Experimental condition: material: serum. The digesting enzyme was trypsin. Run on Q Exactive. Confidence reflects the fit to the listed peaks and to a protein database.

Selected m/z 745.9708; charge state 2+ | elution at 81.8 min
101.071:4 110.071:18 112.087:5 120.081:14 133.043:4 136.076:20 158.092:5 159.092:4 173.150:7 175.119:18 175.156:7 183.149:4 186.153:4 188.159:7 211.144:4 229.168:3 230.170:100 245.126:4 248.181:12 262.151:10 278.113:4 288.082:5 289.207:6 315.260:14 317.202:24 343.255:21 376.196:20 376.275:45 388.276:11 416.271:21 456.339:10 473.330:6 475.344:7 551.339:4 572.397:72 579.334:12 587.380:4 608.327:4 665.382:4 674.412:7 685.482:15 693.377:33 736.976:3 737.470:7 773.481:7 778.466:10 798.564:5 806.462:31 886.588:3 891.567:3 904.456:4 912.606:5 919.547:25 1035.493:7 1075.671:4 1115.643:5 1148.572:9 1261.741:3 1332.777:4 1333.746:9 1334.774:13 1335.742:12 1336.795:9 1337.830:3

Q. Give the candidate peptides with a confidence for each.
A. [TMT6plex]-SVYNLLPVK[TMT6plex]
Estimated confidence: 99%

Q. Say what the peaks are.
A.
ion	m/z
imm. Y	136.076
internal LP-CO	183.149
internal LP	211.144
cleaved tag	230.170
internal YN	278.113
a1	289.207
b1	317.202
y1	376.275
a2	388.276
b2	416.271
y2	475.344
a3	551.339
y3	572.397
b3	579.334
a4	665.382
y4	685.482
b4	693.377
a5	778.466
y5	798.564
b5	806.462
y6	912.606
b6	919.547
y7	1075.671

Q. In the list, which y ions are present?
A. y1, y2, y3, y4, y5, y6 and y7.